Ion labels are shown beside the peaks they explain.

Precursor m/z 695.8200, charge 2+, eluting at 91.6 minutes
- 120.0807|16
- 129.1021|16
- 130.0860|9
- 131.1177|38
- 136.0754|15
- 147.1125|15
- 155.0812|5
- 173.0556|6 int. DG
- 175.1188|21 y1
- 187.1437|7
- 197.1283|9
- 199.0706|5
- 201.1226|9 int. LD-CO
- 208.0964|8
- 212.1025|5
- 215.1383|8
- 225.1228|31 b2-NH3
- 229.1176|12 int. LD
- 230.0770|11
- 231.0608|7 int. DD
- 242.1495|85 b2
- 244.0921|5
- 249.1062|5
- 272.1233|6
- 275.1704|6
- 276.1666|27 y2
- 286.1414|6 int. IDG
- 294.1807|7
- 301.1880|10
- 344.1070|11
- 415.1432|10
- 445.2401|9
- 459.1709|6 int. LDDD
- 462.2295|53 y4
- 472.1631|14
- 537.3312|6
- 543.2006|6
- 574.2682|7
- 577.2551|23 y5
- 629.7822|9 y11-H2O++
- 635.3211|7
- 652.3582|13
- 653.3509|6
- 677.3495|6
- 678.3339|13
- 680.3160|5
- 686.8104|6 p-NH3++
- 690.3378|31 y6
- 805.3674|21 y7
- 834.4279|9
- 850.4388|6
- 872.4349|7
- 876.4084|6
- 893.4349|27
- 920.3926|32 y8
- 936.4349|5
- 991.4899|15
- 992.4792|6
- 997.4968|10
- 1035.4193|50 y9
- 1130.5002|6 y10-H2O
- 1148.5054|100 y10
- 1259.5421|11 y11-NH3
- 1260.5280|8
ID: LQLDDDIDGETR selected as M+1 90%
Mods: none | Elemental formula: C56H92N16O25 | Monoisotopic mass: 1388.6420 Da | Source protein: Sorting nexin-30 (SNX30, Q5VWJ9) | Species: Homo sapiens | Precursor neutral mass: 1389.625 Da (M+1 peak)

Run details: Sample source (organism): Homo sapiens. Enzyme used for proteolysis: trypsin. Fragmentation | HCD.